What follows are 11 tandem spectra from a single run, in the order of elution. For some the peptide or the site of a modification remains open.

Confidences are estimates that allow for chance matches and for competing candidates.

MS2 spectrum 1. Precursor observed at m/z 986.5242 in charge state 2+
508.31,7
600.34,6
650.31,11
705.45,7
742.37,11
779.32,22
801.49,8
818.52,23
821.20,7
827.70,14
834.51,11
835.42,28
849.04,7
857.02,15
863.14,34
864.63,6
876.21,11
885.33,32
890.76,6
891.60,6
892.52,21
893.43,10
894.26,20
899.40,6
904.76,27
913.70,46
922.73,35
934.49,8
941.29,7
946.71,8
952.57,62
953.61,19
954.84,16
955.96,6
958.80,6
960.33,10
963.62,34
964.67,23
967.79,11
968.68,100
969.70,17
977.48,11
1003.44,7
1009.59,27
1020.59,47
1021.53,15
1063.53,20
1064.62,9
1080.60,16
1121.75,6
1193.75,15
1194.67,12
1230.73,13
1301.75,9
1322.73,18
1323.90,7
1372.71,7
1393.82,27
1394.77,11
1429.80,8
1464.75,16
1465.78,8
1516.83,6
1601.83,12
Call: no peptide assigned

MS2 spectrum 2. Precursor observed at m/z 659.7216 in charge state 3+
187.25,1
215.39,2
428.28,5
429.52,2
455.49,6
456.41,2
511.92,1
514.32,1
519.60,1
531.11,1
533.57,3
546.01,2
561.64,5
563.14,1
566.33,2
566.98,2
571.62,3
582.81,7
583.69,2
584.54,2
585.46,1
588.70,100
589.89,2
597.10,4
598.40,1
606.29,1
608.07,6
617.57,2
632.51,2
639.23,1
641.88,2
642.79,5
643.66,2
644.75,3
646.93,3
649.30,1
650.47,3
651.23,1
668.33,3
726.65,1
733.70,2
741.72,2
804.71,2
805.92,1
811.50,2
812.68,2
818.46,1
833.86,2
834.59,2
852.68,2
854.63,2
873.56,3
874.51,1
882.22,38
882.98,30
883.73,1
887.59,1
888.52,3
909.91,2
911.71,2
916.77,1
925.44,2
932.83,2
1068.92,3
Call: TIPITREEKPAVAAAPK[+57.0215]K (confidence 45%) or TIPITREEKPAVAAAPKK[+57.0215] (confidence 20%) or TIPITREEK[+57.0215]PAVAAAPKK (confidence 5%)
The peaks do not settle the modification site.
Peak annotations (best match):
455.49 y9++
571.62 y5+
588.70 y16+++
642.79 y6+
643.66 y6+ iso1
882.22 y16++
909.91 y9+
1068.92 b9+

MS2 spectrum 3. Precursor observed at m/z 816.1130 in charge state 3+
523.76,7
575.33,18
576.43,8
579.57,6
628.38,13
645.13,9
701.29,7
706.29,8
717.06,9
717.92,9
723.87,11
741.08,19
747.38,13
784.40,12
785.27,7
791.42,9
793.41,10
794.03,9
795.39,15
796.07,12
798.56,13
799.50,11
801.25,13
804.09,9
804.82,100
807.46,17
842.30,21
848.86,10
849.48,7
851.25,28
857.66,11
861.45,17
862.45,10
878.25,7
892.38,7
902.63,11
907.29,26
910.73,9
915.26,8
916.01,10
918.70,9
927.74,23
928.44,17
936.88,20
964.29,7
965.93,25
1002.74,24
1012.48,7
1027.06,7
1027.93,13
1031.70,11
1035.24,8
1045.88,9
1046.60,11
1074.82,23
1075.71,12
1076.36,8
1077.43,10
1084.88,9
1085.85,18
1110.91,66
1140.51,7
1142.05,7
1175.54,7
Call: QVASMTKPTTIIEK[+57.0215]NGDTITIK (confidence 70%)
Peak annotations:
575.33 y5+
576.43 y5+ iso1
645.13 y11++
747.38 y7+
793.41 b14++ or y14-H2O++
851.25 y15++
861.45 y8+
862.45 y8+ iso1
915.26 y16++
1046.60 y9+
1074.82 y19++
1140.51 b11-H2O+
1175.54 y10+

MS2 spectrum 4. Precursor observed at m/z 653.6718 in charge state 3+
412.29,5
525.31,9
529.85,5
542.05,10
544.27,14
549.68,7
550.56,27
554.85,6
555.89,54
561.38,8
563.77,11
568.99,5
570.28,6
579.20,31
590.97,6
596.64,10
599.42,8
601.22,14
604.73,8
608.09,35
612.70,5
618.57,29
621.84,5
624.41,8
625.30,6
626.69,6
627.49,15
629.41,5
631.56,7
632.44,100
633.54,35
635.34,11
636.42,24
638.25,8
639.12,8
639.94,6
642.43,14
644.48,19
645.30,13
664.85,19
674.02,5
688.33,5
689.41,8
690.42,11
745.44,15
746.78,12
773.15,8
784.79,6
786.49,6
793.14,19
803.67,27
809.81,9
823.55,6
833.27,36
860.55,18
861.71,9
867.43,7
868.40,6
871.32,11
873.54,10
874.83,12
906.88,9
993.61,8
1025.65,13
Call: not identified

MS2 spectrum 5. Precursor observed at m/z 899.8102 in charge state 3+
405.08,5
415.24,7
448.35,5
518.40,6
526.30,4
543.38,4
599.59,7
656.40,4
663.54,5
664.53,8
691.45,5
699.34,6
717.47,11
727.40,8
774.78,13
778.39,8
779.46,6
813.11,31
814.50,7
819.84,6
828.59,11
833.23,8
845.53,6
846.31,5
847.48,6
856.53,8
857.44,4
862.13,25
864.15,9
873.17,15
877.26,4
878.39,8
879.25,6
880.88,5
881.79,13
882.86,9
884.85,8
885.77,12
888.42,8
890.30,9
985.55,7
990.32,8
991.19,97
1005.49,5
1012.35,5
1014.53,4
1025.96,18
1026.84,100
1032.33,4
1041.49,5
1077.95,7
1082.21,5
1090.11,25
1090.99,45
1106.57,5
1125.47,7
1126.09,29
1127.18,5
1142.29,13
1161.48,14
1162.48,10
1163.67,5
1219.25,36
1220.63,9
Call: IFDAAKAPIQWEERN[+0.9840]VTAIQGPGGK (confidence 45%) or IFDAAKAPIQ[+0.9840]WEERNVTAIQGPGGK (confidence 35%) or IFDAAKAPIQWEERNVTAIQGPGGK at M+1 (confidence 5%)
Peak annotations (best match):
415.24 y5+
518.40 b5+
526.30 y6-NH3+
543.38 y6+
656.40 y7+
664.53 y13++
699.34 b7-H2O+
717.47 b7+
727.40 y8+
774.78 y22+++ or b21-H2O+++
814.50 b8+
828.59 y9+ or b14++
862.13 y24+++
885.77 y16++ or b15++
991.19 y18++
1026.84 y19++
1090.99 y20++
1126.09 y21++
1142.29 b20++
1161.48 y22++ or b21-H2O++
1219.25 y23++ or b22++

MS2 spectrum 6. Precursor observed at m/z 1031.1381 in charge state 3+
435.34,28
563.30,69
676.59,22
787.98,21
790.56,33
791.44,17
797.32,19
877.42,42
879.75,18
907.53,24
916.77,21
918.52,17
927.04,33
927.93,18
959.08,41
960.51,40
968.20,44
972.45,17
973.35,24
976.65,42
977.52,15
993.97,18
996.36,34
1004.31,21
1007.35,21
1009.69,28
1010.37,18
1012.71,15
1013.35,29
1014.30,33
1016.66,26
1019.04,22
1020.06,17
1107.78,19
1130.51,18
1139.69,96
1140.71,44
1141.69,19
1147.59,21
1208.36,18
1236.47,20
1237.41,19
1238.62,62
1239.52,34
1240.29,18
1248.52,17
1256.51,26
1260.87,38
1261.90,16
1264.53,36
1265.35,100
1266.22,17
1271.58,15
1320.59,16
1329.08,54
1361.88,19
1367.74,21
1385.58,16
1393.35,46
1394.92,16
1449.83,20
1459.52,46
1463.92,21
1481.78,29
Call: LKEAQNTC[+57.0215]AMLTTFNEVDM[+15.9949]SNIQEMR at M+1 (confidence 90%)
Peak annotations:
435.34 y3+
563.30 y4+
676.59 y5+
790.56 y6+
791.44 y6+ iso1
877.42 y7+
927.04 b16++
972.45 y16++
976.65 b17++
1016.66 b9+
1107.78 b19++
1139.69 y9+
1140.71 y9+ iso1
1147.59 b10+
1208.36 b21++
1238.62 y10+
1239.52 y10+ iso1
1260.87 b11+
1261.90 b11+ iso1
1264.53 b22++
1329.08 b23++
1361.88 b12+
1367.74 y11+
1393.35 b24++
1449.83 b25-H2O++
1481.78 y12+

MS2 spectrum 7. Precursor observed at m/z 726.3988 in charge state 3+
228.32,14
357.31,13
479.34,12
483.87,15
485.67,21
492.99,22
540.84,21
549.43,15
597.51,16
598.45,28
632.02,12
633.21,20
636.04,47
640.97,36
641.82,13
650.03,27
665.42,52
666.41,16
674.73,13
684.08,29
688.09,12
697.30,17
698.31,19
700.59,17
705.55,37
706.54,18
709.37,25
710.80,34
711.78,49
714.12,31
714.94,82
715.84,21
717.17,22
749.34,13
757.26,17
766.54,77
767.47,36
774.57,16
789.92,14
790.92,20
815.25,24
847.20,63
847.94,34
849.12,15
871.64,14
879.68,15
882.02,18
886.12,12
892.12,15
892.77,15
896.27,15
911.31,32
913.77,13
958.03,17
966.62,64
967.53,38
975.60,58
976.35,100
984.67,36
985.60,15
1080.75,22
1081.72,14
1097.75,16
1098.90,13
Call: [+57.0215]-AVEKLSVEALNSLTGEFKGK (confidence 65%)
Peak annotations:
228.32 b2+
357.31 b3+
479.34 y4+
483.87 y9++ or b9-H2O++
492.99 b9++
549.43 b10++
597.51 y11++ or b11-H2O++
598.45 b5+
633.21 y12++
640.97 b12-H2O++
650.03 b12++
665.42 y6+
666.41 y6+ iso1
684.08 y19+++
757.26 b14++
766.54 y7+
767.47 y7+ iso1
847.20 y16++
879.68 y8+
911.31 y17++
966.62 y9+
967.53 y9+ iso1
975.60 y18++
984.67 b9+
985.60 b9+ iso1
1080.75 y10+
1081.72 y10+ iso1
1097.75 b10+
1098.90 b10+ iso1

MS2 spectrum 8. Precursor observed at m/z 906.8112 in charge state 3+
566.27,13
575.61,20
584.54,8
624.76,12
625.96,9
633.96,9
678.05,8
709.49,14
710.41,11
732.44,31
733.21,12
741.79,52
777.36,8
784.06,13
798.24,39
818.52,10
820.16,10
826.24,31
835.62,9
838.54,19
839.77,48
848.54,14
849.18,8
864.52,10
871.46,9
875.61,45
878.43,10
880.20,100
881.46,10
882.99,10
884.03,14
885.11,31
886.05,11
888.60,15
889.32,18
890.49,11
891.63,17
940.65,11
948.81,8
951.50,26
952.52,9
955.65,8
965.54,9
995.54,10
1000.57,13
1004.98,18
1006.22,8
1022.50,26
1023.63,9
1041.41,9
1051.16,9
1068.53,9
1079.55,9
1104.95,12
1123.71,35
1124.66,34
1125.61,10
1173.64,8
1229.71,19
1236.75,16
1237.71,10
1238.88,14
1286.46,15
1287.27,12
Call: AAAHC[+57.0215]AHVFTTVSQITAIEAQHLLK at M+1 (confidence 90%)
Peak annotations:
584.54 b11++
633.96 b12++
709.49 y6+
732.44 b14-H2O++
741.79 b14++
798.24 b15++
826.24 y15++
838.54 y7+
848.54 b16++
884.03 b17++
940.65 b18++
951.50 y8+
952.52 y8+ iso1
965.54 b9+
1004.98 b19++
1022.50 y9+
1023.63 y9+ iso1
1123.71 y10+
1229.71 b23++
1236.75 y11+
1237.71 y11+ iso1
1286.46 b24++

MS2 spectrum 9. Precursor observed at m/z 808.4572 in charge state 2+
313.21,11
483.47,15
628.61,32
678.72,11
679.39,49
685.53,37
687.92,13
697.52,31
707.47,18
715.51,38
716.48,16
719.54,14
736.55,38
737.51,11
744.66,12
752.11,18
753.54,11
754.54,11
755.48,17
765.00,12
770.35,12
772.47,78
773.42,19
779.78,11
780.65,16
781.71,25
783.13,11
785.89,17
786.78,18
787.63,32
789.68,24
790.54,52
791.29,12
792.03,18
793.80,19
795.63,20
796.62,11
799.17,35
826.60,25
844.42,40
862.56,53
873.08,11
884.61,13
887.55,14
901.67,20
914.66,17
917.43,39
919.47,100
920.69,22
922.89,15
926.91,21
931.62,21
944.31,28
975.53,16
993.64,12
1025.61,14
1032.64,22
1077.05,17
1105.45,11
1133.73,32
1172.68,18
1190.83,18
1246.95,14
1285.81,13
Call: ALQLGTLFSPAE[+57.0215]ALK (confidence 65%)
Peak annotations:
313.21 b3+
483.47 b5+
685.53 y6+
697.52 b7+
755.48 y7-NH3+
772.47 y7+
773.42 y7+ iso1
799.17 parent-H2O++
826.60 b8-H2O+
844.42 b8+
914.66 b9-NH3+
919.47 y8+
931.62 b9+
1032.64 y9+
1133.73 y10+
1172.68 y11-H2O+
1190.83 y11+
1285.81 b12+ or y12-H2O+

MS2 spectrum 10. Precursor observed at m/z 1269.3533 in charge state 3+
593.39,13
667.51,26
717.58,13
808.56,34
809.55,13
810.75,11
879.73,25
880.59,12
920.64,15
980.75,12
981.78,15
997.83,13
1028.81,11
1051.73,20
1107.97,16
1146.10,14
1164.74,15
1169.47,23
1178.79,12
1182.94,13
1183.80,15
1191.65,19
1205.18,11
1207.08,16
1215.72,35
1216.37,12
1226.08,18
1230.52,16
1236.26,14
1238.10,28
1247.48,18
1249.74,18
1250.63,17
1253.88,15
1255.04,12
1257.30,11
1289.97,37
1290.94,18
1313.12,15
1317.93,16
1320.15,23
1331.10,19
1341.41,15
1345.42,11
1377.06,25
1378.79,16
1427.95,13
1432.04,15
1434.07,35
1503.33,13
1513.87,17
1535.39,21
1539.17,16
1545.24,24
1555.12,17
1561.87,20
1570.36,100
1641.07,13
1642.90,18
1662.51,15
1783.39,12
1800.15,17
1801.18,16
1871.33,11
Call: LPPGVDPAAVTSALSPEGVLSIQ[+0.9840]ATPASAQAQLPSPPAAK (confidence 40%)
Peak annotations:
667.51 y7+
717.58 y15++
1107.97 y11+
1178.79 y12+
1215.72 y25++
1289.97 b14+
1290.94 b14+ iso1
1341.41 b29-H2O++
1377.06 b15+
1434.07 y15+
1513.87 b32++
1570.36 b33++
1662.51 b35++

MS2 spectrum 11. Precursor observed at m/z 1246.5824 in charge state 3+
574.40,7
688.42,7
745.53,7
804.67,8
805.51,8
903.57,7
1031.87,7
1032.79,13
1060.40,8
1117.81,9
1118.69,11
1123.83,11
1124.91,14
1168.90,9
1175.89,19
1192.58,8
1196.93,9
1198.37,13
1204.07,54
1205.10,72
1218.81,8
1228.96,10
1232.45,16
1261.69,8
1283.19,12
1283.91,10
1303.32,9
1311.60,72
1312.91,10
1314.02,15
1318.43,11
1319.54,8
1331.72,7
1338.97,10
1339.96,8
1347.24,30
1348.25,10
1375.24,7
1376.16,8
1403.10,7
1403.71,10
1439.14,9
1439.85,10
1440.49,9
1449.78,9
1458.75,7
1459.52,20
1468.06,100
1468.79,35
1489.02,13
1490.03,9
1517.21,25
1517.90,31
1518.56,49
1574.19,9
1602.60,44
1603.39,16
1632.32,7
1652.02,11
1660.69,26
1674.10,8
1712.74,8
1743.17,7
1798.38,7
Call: AGQYDGLVELATIC[+57.0215]ALC[+57.0215]NDSSLDFNETK[+57.0215]GVYEK (confidence 15%) or AGQYDGLVELATIC[+57.0215]ALC[+57.0215]NDSSLDFNE[+57.0215]TKGVYEK (confidence 5%) or AGQYDGLVELATIC[+57.0215]ALC[+57.0215]NDSSLDFNETKGVYE[+57.0215]K (confidence 5%)
The peaks do not settle the modification site.
Peak annotations (best match):
574.40 b6-H2O+
1031.87 y17++
1032.79 b19++
1123.83 y19++
1204.07 y20++ or y31+++
1218.81 b12+
1331.72 b13+
1403.10 y24++
1458.75 y25-H2O++
1468.06 y25++
1517.21 y26++
1574.19 y27++
1602.60 y28++

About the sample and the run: Sampled organism(s): Mus musculus. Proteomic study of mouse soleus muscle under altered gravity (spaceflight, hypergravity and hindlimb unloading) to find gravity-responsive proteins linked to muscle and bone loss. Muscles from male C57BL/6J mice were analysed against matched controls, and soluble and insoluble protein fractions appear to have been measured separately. Proteolysis: trypsin. Spectra from LTQ Orbitrap Elite, fragmentation method CID. Fragments were measured at unit resolution, so match them within 0.5 m/z.